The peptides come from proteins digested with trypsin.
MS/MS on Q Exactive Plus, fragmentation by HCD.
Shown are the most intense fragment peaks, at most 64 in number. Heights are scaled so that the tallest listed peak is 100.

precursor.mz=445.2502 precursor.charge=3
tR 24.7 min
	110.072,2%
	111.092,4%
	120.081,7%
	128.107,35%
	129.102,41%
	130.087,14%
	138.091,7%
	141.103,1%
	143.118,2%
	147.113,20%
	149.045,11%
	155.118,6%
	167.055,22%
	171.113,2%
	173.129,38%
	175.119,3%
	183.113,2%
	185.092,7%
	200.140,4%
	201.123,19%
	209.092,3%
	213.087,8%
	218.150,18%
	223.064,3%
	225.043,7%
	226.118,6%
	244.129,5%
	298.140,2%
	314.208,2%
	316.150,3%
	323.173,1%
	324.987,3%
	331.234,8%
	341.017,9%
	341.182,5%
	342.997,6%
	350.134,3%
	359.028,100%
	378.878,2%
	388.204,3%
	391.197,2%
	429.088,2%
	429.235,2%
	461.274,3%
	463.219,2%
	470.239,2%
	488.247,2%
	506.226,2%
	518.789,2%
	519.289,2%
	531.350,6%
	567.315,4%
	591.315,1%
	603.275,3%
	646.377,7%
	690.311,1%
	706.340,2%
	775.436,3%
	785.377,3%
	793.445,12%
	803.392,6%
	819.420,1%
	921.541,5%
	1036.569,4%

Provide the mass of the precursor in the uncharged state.
Applying (m/z − 1.00728) × 3 yields 1332.729 Da.

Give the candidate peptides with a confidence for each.
VTPDKFDSLLAK - very strong, 99%

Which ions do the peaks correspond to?
y1-H2O at 129.10, a2 at 173.13, y1 at 147.11, b2 at 201.12, y2 at 218.15, y1-NH3 at 130.09, y7 at 793.45, y3 at 331.23, y6 at 646.38, imm(F) at 120.08, b7 at 803.39, y5 at 531.35, int. PDK at 341.18, y8 at 921.54, y2-H2O at 200.14, y10++ at 567.32, y9 at 1036.57, y8++ at 461.27, int. DSL at 316.15, y7-H2O at 775.44, int. FDS at 350.13, b7-H2O at 785.38, int. PDKFD at 603.28, int. PDKF at 488.25, int. FDSL at 463.22, int. DSLL at 429.24, int. DSL-H2O at 298.14, int. DKF at 391.20, y3-NH3 at 314.21, b2-H2O at 183.11, int. DKFD at 506.23, y9++ isotope at 519.29, y9++ at 518.79, int. PDKFDS at 690.31